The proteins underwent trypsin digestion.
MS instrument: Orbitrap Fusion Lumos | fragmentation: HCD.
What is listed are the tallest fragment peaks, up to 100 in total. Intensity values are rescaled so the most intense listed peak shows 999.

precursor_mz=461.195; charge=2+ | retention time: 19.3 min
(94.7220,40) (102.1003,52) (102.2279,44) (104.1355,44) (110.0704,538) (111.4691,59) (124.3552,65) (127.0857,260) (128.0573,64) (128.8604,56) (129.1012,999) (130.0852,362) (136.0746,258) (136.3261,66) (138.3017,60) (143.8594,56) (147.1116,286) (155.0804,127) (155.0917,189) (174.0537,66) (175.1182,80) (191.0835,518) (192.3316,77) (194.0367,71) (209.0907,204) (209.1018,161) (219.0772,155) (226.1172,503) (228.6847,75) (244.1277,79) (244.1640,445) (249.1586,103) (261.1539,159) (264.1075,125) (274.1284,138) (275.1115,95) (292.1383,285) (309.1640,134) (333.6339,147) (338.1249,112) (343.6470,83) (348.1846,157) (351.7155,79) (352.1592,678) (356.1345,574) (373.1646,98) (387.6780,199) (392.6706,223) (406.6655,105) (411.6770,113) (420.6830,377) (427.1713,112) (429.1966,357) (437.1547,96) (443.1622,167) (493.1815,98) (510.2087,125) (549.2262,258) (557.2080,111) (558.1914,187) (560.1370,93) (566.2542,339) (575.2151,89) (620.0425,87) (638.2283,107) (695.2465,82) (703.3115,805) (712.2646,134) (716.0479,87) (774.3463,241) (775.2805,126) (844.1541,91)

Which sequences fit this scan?
M(ox)AHW(diox)SNK - highly likely, 90%

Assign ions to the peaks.
* 110.0704 = immonium H
* 129.1012 = y1-18
* 130.0852 = y1-17
* 147.1116 = y1
* 155.0804 = b2-64
* 191.0835 = a2
* 209.1018 = internal AH
* 219.0772 = b2
* 244.1277 = y2-17
* 261.1539 = y2
* 292.1383 = b3-64
* 338.1249 = b3-18
* 343.6470 = y5-17^2
* 348.1846 = y3
* 352.1592 = y5^2
* 356.1345 = b3
* 387.6780 = y6^2
* 427.1713 = internal AHW(diox)
* 429.1966 = parent-64^2
* 443.1622 = internal HW(diox)S
* 510.2087 = b4-64
* 549.2262 = y4-17
* 557.2080 = internal HW(diox)SN
* 566.2542 = y4
* 703.3115 = y5
* 774.3463 = y6
* 775.2805 = b6

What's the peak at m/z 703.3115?
The signal at m/z 703.3115 is annotated y5: the last 5 residues (HWSNK), charge 1+.

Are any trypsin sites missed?
Zero.